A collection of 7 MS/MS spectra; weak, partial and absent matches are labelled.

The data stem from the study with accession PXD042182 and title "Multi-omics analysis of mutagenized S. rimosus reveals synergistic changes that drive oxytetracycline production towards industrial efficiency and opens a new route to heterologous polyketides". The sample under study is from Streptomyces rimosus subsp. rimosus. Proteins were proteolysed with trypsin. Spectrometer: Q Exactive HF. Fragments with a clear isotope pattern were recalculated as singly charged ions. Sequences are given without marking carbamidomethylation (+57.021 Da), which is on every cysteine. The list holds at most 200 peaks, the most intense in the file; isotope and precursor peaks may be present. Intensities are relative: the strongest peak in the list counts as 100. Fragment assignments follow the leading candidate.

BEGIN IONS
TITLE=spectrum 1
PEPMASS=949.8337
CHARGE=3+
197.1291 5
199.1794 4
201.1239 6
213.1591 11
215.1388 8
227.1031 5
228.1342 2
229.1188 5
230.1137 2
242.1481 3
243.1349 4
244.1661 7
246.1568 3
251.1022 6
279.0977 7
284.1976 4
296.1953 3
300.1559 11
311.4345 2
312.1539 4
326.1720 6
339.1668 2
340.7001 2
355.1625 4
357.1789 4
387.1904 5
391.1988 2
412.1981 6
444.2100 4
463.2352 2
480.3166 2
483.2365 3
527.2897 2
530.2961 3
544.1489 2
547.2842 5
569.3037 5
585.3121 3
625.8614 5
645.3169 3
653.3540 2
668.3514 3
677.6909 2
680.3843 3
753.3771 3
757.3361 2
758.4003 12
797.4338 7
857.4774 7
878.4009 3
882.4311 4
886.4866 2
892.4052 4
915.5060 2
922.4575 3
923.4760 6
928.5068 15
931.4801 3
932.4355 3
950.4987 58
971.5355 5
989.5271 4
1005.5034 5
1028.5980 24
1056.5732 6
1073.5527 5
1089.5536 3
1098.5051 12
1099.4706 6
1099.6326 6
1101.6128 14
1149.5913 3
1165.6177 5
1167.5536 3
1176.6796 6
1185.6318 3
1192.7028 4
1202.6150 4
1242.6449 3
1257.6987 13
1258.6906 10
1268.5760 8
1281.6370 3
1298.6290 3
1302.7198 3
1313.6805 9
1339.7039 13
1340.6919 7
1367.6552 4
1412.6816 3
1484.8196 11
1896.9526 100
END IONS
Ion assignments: no assignments
Match: unidentified

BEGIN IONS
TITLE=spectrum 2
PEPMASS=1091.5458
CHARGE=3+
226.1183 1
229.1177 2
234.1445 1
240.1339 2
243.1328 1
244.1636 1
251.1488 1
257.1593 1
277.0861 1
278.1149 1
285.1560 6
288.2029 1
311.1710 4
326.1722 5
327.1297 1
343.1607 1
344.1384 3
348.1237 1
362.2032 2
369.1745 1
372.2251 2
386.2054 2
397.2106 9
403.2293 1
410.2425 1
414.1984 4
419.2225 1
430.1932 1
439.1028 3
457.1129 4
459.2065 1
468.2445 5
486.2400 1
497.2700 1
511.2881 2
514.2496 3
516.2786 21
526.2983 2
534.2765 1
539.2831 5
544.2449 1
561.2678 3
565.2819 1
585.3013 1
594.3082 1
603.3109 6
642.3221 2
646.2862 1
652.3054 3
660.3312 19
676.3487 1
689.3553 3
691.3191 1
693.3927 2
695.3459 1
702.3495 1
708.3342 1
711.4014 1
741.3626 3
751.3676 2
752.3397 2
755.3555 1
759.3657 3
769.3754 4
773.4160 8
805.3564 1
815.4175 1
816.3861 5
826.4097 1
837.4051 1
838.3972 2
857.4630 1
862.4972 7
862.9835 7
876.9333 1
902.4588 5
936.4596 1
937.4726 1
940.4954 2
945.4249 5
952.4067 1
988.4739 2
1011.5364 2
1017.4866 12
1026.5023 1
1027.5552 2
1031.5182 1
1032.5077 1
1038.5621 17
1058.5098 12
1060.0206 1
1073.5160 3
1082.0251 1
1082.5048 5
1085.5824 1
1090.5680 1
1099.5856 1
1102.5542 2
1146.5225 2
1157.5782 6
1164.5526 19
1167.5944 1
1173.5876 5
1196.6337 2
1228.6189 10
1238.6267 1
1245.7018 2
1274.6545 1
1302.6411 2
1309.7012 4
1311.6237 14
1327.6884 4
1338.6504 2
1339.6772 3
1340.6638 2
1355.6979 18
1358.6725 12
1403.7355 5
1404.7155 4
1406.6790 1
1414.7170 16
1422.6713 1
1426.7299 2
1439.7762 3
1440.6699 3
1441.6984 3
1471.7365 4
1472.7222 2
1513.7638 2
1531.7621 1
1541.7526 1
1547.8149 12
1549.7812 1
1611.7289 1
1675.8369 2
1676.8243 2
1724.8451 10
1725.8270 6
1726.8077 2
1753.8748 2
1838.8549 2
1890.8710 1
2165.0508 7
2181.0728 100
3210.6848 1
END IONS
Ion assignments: no assignments
Match: none found

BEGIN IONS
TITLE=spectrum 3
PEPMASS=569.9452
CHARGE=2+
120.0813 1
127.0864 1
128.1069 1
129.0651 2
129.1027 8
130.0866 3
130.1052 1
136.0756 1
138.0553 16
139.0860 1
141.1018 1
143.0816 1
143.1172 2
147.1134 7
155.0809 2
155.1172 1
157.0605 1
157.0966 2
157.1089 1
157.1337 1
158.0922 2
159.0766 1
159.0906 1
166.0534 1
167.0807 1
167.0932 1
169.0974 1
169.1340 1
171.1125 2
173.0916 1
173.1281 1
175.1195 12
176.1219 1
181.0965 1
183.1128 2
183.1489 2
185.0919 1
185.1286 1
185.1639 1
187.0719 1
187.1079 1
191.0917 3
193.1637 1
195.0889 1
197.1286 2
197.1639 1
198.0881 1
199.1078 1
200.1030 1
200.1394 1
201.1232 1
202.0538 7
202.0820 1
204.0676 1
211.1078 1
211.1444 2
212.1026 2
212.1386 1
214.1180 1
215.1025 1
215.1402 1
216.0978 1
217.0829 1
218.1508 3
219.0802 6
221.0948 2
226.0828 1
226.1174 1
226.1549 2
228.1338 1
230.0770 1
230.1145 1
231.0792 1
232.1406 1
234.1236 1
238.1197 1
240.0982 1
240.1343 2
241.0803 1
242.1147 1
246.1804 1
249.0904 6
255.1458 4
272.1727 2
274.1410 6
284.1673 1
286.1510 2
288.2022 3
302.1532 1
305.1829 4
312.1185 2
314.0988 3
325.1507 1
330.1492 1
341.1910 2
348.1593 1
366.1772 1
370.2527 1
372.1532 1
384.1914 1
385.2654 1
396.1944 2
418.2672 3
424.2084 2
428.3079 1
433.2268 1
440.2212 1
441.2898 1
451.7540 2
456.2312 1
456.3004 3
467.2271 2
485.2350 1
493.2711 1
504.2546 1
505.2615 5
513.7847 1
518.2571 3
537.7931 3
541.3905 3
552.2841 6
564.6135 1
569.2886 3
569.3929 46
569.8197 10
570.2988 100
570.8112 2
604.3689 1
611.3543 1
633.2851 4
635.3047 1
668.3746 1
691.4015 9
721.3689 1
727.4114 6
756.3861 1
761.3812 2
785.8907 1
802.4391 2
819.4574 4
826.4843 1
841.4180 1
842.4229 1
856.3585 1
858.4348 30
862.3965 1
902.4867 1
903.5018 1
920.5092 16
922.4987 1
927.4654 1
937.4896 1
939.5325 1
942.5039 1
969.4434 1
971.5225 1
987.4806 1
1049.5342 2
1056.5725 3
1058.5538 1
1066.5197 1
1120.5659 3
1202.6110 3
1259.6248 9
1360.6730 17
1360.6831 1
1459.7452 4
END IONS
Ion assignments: no assignments
Match: no reliable match

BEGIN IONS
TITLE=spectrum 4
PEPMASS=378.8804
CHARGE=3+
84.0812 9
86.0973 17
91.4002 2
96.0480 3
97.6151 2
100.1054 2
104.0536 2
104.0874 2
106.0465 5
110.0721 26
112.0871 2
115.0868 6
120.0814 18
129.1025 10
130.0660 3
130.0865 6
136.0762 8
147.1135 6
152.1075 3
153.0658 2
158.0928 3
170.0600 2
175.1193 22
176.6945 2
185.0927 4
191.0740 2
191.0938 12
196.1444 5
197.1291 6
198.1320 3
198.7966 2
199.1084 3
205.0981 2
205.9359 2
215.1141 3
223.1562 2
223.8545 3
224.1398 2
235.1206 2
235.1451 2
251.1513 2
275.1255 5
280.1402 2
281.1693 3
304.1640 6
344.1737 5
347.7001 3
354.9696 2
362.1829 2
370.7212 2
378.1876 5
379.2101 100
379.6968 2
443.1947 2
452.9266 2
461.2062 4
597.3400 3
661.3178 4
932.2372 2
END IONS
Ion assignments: no assignments
Match: unassigned

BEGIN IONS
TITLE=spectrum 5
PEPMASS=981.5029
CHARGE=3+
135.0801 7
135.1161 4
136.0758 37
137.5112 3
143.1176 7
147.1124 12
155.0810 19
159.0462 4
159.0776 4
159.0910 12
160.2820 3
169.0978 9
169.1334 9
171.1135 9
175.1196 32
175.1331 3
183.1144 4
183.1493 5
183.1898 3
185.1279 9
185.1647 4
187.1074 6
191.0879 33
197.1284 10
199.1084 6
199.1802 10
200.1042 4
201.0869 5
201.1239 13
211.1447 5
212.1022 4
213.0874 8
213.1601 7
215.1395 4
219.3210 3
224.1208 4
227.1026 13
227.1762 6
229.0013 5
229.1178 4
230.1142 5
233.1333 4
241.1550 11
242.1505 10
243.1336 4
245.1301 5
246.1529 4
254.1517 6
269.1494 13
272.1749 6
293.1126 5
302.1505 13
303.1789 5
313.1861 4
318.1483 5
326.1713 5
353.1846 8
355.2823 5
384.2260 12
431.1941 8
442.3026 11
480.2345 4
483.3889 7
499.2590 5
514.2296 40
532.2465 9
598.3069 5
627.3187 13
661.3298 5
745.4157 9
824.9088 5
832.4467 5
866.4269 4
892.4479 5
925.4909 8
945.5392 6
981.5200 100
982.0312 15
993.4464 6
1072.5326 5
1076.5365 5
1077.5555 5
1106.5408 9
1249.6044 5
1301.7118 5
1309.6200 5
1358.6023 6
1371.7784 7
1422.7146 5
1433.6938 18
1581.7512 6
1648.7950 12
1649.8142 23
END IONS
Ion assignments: no assignments
Match: unknown

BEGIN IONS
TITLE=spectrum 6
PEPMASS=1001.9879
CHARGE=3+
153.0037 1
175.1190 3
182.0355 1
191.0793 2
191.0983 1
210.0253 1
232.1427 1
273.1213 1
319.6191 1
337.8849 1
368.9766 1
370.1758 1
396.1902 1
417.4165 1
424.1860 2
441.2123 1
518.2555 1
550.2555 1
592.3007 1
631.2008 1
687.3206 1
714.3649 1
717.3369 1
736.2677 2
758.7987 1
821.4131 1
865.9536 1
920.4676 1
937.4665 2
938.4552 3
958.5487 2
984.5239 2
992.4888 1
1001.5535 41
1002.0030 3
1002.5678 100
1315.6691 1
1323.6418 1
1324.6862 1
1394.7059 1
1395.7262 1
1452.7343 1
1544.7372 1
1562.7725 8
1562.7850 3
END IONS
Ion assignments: no assignments
Match: not identified

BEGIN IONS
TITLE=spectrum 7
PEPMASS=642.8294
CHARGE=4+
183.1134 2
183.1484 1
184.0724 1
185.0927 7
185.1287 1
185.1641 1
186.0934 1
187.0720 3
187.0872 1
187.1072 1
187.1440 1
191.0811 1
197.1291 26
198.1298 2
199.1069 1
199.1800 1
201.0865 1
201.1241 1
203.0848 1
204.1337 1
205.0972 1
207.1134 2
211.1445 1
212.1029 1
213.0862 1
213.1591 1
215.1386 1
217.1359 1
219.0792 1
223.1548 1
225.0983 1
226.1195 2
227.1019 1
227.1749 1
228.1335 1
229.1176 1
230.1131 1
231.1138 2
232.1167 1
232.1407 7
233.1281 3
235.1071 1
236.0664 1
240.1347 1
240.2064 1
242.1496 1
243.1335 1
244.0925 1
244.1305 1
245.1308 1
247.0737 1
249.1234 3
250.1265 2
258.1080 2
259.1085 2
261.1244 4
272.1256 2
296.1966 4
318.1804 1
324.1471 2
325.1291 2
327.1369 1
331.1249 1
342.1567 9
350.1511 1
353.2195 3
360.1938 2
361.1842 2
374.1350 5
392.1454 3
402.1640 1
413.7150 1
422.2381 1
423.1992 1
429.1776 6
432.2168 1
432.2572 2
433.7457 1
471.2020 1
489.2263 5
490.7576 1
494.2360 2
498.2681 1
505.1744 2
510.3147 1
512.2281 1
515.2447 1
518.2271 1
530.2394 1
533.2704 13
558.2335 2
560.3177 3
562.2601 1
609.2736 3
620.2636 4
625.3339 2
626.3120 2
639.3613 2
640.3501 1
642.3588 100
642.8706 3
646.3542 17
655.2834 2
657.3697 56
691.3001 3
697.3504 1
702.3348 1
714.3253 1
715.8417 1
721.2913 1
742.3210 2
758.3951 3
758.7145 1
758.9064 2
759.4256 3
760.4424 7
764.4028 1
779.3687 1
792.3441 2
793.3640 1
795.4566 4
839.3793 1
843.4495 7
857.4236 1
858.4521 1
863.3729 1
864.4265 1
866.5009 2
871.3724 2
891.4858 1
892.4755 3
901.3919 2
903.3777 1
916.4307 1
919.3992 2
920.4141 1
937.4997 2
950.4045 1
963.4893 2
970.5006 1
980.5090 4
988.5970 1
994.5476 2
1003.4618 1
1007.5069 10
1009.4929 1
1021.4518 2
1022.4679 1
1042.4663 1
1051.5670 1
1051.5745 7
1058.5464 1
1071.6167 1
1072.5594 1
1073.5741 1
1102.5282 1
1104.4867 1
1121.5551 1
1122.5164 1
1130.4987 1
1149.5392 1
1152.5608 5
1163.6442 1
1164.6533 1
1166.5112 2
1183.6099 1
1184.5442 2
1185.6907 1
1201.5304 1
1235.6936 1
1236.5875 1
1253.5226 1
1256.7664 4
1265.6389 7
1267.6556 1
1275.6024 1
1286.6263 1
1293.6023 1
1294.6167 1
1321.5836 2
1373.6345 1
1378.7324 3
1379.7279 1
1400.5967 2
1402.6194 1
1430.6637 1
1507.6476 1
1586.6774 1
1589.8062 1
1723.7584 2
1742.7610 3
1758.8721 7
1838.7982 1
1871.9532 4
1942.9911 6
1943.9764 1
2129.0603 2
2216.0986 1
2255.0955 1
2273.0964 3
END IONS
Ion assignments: no assignments
Match: no confident match